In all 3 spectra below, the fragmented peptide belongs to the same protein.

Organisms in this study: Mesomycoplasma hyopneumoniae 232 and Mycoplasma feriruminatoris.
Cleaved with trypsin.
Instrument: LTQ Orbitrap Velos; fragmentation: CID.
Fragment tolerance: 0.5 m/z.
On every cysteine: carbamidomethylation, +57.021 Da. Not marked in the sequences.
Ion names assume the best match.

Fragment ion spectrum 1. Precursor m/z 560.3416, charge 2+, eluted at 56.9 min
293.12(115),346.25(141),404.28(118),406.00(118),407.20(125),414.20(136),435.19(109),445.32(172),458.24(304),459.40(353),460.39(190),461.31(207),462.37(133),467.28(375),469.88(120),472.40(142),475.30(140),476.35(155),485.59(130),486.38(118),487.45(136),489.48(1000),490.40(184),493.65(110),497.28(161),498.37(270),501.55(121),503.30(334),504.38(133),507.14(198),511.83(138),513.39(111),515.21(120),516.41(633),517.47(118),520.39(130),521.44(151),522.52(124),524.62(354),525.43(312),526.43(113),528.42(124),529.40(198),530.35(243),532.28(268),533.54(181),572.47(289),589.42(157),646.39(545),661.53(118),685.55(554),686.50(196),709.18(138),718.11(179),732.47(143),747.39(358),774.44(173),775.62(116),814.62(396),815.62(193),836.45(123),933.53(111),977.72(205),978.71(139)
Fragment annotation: y(3) +AKK = 346.25 | y(4) +L = 459.40 | y(5) +I = 572.47 | y(6) +L = 685.55 | y(7) +E = 814.62 | y(8) +Y = 977.72 | y(8)(2+) = 489.48 | b(4) = 435.19 | b(7) +LIL = 774.44 | b(5)-18 = 530.35 | a(4) = 407.20 | y(6) iso1 = 686.50 | y(7) iso1 = 815.62 | y(8) iso1 = 978.71
Ranked matches: {"AAYELILAKK": "99%"}

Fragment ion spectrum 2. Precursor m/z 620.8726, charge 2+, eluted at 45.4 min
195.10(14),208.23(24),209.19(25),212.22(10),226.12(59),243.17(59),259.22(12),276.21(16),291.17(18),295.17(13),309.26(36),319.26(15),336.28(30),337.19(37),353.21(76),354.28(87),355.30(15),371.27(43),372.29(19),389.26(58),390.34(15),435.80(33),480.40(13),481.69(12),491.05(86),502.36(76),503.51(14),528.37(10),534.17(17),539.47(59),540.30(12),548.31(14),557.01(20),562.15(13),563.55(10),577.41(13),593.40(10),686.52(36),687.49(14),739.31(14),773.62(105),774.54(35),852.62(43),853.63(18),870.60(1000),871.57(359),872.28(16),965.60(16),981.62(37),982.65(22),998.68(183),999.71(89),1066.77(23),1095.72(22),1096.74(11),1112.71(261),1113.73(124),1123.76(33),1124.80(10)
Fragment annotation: y(3) +LTR = 389.26 | y(4) +I = 502.36 | y(6) +AL = 686.52 | y(7) +S = 773.62 | y(8) +P = 870.60 | y(8)(2+) = 435.80 | y(9) +Q = 998.68 | y(10) +N = 1112.71 | b(2) +KN = 243.17 | b(10) = 1066.77 | y(9)-17 = 981.62 | y(9)-18(2+) = 491.05 | y(10)-17 = 1095.72 | b(2)-17 = 226.12 | b(3)-18 = 353.21 | b(3)-17 = 354.28 | b(3)-17 iso1 = 355.30 | y(3) iso1 = 390.34 | y(4) iso1 = 503.51 | y(6) iso1 = 687.49 | y(7) iso1 = 774.54 | y(8) iso1 = 871.57 | y(9)-17 iso1 = 982.65 | y(9) iso1 = 999.71 | y(10)-17 iso1 = 1096.74 | y(10) iso1 = 1113.73
Ranked matches: {"KNQPSALILTR": "99%"}

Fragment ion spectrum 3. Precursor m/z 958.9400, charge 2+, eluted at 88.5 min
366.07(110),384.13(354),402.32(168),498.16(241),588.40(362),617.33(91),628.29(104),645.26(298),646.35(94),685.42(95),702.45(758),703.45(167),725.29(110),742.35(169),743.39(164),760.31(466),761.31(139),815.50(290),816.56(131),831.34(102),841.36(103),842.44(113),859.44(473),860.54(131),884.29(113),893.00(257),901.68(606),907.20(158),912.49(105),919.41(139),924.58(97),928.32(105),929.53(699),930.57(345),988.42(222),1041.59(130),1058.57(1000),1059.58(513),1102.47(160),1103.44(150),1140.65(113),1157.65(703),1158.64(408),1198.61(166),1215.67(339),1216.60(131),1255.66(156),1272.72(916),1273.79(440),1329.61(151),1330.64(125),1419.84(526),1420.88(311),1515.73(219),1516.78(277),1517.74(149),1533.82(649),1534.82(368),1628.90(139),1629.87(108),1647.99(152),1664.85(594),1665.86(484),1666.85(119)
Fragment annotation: y(3) +INR = 402.32 | y(4) +W = 588.40 | y(5) +N = 702.45 | y(6) +L = 815.50 | y(7) +N = 929.53 | y(8) +E = 1058.57 | y(9) +V = 1157.65 | y(10) +D = 1272.72 | y(11) +F = 1419.84 | y(12) +N = 1533.82 | y(13) +M = 1664.85 | y(14)(2+) +H = 901.68 | b(3) +DHM = 384.13 | b(4) +N = 498.16 | b(5) +F = 645.26 | b(6) +D = 760.31 | b(7) +V = 859.44 | b(8) +E = 988.42 | b(9) +N = 1102.47 | b(10) +L = 1215.67 | b(11) +N = 1329.61 | b(12) +W = 1515.73 | b(13) +I = 1628.90 | y(5)-17 = 685.42 | y(7)-17 = 912.49 | y(8)-17 = 1041.59 | y(9)-17 = 1140.65 | y(10)-17 = 1255.66 | y(12)-17 = 1516.78 | b(5)-17 = 628.29 | b(6)-18 = 742.35 | b(7)-18 = 841.36 | b(7)-17 = 842.44 | b(10)-17 = 1198.61 | a(5) = 617.33 | b(5) iso1 = 646.35 | y(5) iso1 = 703.45 | b(6) iso1 = 761.31 | y(6) iso1 = 816.56 | b(7) iso1 = 860.54 | y(7) iso1 = 930.57 | y(8) iso1 = 1059.58 | y(9) iso1 = 1158.64 | b(10) iso1 = 1216.60 | y(10) iso1 = 1273.79 | b(11) iso1 = 1330.64 | y(11) iso1 = 1420.88 | y(12)-17 iso1 = 1517.74 | y(12) iso1 = 1534.82 | b(13) iso1 = 1629.87 | y(13) iso1 = 1665.86
Ranked matches: {"DHMNFDVENLNWINR": "99%"}

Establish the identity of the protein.
transketolase (tktA, Q600M4, Mesomycoplasma hyopneumoniae).

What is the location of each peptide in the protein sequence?
DHMNFDVENLNWINR (46-60), AAYELILAKK (476-485), KNQPSALILTR (485-495).

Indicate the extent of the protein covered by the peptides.
35 of 615 amino acid residues (6%).